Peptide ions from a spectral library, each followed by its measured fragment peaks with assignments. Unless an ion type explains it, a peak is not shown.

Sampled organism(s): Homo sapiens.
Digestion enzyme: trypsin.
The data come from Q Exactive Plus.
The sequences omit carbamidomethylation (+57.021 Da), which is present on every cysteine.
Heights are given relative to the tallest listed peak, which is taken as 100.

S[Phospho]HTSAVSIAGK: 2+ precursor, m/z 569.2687
	129.102: 17 = y1-H2O
	147.112: 9 = y1
	186.123: 9 = y2-H2O
	187.105: 3 = y2-NH3
	204.134: 23 = y2
	207.088: 6 = b2-H3PO4
	275.170: 20 = y3
	305.064: 6 = b2
	308.135: 4 = b3-H3PO4
	388.253: 3 = y4
	466.202: 4 = b5-H3PO4
	475.287: 6 = y5
	476.762: 5 = y10-H2O(2+)
	520.279: 100 = precursor-H3PO4(2+)
	565.270: 9 = b6-H3PO4
	652.302: 10 = b7-H3PO4
	732.421: 9 = y8
	765.387: 7 = b8-H3PO4
	833.470: 10 = y9
	836.424: 10 = b9-H3PO4
Assignment confidence: 0.99